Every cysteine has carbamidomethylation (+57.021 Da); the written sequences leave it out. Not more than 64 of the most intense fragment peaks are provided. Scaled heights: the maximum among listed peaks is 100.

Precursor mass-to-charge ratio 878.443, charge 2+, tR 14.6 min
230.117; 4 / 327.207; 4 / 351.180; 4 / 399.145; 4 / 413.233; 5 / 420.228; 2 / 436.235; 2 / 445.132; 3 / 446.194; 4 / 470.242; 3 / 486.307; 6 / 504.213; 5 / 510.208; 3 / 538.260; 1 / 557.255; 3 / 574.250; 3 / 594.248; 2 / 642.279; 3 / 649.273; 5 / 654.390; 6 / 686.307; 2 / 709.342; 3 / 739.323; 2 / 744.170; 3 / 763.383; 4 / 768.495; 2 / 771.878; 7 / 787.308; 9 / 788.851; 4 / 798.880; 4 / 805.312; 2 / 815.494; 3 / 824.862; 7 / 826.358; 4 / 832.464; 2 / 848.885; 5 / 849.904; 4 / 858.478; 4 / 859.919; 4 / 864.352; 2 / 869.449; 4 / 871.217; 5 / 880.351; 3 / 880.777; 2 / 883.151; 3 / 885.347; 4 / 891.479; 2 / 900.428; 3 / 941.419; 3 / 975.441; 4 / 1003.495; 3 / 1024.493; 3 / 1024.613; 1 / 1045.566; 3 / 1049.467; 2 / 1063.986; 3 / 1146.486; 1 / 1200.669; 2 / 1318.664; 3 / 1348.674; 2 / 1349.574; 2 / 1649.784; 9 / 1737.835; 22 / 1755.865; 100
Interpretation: QESTGACAPSLPAPNKK
Est. probability: 90%
PTMs: only the fixed ones | Monoisotopic mass: 1754.8621 Da | Intensity explained: 12% | Backbone bonds with an ion: 5 of 16 | Protein: Cingulin-like protein 1 (Cgnl1, Q6AW69) | Order taken from the database: Q1-T4, G5-A6, C7-A8, P9-L11, P12-A13, P14-K17
Peak identities: 787.308 = b8-H2O; 654.390 = y6; 486.307 = y4; 446.194 = b4; 885.347 = b9-NH3; 869.449 = precursor-H2O²⁺; 230.117 = a2; 574.250 = b6; 805.312 = b8

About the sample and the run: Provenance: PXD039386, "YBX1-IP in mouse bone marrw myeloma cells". The sample was taken from Mus musculus. Sample details: material: bone marrow myeloma cells; treatment: immunoprecipitation with anti-YBX1 antibody; extract: YBX1 immunoprecipitate, in-gel trypsin digest. Protease: trypsin. Instrument: Q Exactive HF, CID.